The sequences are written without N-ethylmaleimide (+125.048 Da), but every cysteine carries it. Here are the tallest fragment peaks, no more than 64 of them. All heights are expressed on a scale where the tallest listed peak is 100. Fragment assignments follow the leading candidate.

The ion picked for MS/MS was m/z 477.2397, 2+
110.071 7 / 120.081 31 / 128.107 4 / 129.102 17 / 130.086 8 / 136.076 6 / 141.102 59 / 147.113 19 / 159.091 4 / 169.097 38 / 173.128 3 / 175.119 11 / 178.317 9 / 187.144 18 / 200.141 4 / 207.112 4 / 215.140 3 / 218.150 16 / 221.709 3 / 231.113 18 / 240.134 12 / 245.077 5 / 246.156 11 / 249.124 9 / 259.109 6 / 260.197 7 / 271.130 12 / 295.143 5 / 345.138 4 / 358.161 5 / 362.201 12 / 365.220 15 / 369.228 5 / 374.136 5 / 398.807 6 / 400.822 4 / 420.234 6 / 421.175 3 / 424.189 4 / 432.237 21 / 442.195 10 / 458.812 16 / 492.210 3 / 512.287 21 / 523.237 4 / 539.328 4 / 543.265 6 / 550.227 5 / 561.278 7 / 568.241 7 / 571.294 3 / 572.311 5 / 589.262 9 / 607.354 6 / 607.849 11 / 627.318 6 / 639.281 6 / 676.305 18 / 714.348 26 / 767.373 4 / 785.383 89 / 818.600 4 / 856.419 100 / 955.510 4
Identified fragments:
* 856.419 = y8
* 785.383 = y7
* 141.102 = a2
* 169.097 = b2
* 120.081 = immonium F
* 714.348 = y6
* 512.287 = y4
* 147.113 = y1
* 129.102 = y1-18
* 218.150 = y2
* 365.220 = y3
* 240.134 = b3
* 442.195 = b5
* 589.262 = b6
* 130.086 = y1-17
* 627.318 = y5
* 295.143 = internal-FF
* 200.141 = y2-18
* 767.373 = y7-18
* 345.138 = internal-AASD
* 421.175 = internal-ASDF
First choice: PAASDFFAK
Estimated confidence: confident, 99%
PTMs: none
Share of listed intensity explained: 61%
Backbone bonds with an ion: 8 of 8
Precursor neutral mass: 952.465 Da
Termini: one end was not made by the enzyme
Residues whose order the peaks leave open: none

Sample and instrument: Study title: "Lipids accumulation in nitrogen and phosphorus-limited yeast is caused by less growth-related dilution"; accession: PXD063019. The study covers Yarrowia lipolytica and Rhodotorula toruloides. Experimental condition: strain: IFO0880; material: cells; method: label-free data-dependent acquisition, Orbitrap Fusion Lumos. Peptides were generated by digestion with trypsin. Note that fragmentation was by HCD.